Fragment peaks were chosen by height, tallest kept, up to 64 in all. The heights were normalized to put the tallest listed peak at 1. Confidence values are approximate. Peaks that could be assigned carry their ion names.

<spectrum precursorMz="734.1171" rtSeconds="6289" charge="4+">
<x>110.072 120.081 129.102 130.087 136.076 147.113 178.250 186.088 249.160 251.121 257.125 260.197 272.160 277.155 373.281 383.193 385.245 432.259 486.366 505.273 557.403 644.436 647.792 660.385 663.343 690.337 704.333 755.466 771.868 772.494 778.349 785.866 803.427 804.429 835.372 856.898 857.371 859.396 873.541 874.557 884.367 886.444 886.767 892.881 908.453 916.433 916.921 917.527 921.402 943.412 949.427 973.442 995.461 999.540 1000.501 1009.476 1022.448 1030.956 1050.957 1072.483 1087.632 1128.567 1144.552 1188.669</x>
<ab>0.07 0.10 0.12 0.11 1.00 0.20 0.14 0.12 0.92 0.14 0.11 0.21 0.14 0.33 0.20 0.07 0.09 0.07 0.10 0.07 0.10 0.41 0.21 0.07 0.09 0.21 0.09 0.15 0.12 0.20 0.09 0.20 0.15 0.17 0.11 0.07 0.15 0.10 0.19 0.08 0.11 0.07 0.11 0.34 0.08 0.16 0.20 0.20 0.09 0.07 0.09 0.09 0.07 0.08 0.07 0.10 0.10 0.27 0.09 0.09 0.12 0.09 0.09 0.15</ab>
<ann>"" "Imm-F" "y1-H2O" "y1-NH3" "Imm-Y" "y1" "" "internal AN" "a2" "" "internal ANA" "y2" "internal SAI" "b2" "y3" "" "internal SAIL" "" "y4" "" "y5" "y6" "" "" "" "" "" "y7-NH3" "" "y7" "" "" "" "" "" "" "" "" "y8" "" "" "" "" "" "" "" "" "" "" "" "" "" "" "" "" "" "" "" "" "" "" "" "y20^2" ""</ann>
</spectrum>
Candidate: YLANALGVNPENIYFNNDTQSAILLK with a potassium ion in place of a proton (+37.956 Da); the site is not settled (tentative, 40%) / something unlisted (tentative, 60%)
Neutral mass: 2932.439 Da

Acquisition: The sample is from Moorella thermoacetica ATCC 39073. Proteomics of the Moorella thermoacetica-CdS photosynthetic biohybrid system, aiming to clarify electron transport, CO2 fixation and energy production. Recorded for this sample: strain: ATCC 39073. Proteins were digested with trypsin. Precursors were fragmented using HCD; instrument: Orbitrap Fusion Lumos.